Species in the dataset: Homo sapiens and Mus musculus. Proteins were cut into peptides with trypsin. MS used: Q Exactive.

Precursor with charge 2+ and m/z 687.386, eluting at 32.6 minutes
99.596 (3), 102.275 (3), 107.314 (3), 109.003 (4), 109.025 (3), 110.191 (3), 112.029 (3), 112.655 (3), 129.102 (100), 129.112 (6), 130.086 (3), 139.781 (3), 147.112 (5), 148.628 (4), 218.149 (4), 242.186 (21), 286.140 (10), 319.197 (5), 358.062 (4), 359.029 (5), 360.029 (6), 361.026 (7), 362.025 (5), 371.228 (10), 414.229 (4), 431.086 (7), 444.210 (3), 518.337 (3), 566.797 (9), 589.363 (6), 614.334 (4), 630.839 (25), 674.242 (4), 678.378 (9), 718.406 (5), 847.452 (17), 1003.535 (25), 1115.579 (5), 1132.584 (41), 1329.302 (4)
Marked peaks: 147.11 (y1), 218.15 (y2), 319.20 (y3), 518.34 (y5), 589.36 (y6), 718.41 (y7), 847.45 (y8), 1003.54 (y10), 1132.58 (y11), 566.80 (y11^2+), 630.84 (y12^2+), 242.19 (b2), 371.23 (b3), 614.33 (b12^2+), 129.10 (y1-H2O), 130.09 (y1-NH3), 1115.58 (y11-NH3), 678.38 (prec-H2O^2+), 286.14 (EGV internal)
ID: IKEGVEEAAKTAK (confidence 99%)
Formula: C59H104N16O21
Calculated mass: 1372.7562 Da
Matched intensity: 78%
Cleavages seen: 10 of 12
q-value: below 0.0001
From protein: Mitochondrial import inner membrane translocase subunit TIM44 (TIMM44, O43615)
Species: Homo sapiens
Observed mass: 1372.757 Da